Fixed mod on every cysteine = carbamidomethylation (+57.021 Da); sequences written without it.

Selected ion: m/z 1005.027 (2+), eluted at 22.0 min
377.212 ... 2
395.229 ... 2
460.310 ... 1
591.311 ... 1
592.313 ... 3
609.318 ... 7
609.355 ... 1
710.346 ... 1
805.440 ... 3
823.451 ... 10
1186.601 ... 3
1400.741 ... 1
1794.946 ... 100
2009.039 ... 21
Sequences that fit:
  DVPPSITLPTSDYYTIVK: 0.60
  something unlisted: 0.40
Measured neutral mass: 2008.039 Da
Fragment ions: 1794.946 [y16], 2009.039 [precursor], 823.451 [b8], 609.318 [b6], 1186.601 [y10], 805.440 [b8-H2O], 395.229 [internal PPSI], 460.310 [y4], 591.311 [b6-H2O], 609.355 [internal PPSITL], 1400.741 [y12]

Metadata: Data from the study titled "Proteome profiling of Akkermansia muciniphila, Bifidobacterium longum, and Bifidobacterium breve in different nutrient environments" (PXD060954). Source species: Akkermansia muciniphila ATCC BAA-835. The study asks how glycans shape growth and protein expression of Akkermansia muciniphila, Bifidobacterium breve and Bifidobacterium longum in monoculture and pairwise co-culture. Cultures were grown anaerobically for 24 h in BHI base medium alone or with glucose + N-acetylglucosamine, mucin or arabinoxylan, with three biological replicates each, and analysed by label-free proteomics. Cell pellets lysed in 8 M urea, reduced, FASP alkylation and trypsin digestion, C18 ZipTip desalting; nanoElute C18 (25 cm Aurora) separation on a timsTOF Pro in positive DDA-PASEF mode; spectral counting (NSAF) quantification. Conditions of this sample: strain: ATCC BAA-835; treatment: monoculture; medium: BHI base medium; material: cell pellet; time: 24 h. The proteins were cleaved with trypsin. Note that the instrument was timsTOF Pro.